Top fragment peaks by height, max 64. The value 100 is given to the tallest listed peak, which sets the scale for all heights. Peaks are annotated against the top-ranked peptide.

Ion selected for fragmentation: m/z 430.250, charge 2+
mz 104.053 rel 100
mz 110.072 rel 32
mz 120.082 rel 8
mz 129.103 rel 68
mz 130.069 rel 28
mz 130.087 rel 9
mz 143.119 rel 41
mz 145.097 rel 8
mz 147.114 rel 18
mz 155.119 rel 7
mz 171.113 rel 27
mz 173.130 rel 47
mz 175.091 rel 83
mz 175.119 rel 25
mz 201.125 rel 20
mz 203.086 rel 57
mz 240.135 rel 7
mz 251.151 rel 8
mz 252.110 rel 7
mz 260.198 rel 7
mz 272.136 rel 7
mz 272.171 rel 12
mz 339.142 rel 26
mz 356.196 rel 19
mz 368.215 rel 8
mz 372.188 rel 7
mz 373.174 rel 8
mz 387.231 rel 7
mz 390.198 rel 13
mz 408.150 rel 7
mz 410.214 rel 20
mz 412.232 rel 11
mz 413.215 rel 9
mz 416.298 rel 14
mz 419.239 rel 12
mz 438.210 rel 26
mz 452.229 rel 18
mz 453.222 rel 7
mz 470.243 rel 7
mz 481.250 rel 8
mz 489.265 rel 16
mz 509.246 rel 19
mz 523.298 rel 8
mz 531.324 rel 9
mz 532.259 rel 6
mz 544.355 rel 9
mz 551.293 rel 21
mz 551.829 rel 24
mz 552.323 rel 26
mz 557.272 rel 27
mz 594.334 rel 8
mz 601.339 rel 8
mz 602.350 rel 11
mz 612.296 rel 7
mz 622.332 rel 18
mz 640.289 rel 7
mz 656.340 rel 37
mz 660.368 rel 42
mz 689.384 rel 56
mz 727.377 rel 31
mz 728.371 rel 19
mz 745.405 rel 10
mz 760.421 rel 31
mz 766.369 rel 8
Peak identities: y1 +K 147.114, y3 +QD 390.198, y4 +V 489.265, y5 +L 602.350, y6 +S 689.384, y7 +A 760.421, b2 +VA 171.113, y1-H2O 129.103, y1-NH3 130.087, y3-H2O 372.188, y3-NH3 373.174, b3-H2O 240.135, a2 143.119
Likeliest peptide: VASLVQDK
ID confidence: 99%
Other contenders: none
Molecular formula: C37H66N10O13; Theoretical neutral mass: 858.4811 Da; Matched intensity: 24%; From protein: Endonuclease MutS2 (mutS2, A0A1M6F579); Precursor neutral mass: 858.485 Da; Residues the ladder does not order: Q6-D7

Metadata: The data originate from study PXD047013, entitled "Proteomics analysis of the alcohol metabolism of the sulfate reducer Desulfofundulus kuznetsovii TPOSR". The biological material was derived from Desulfofundulus sp. TPOSR. The sample: strain: TPOSR (DSM 110707); genome: GCF_011393055.1; material: cells; treatment: lactate (20 mM) as electron donor; time: mid-exponential phase. Protease: trypsin. Measured on Orbitrap Exploris 480 (HCD).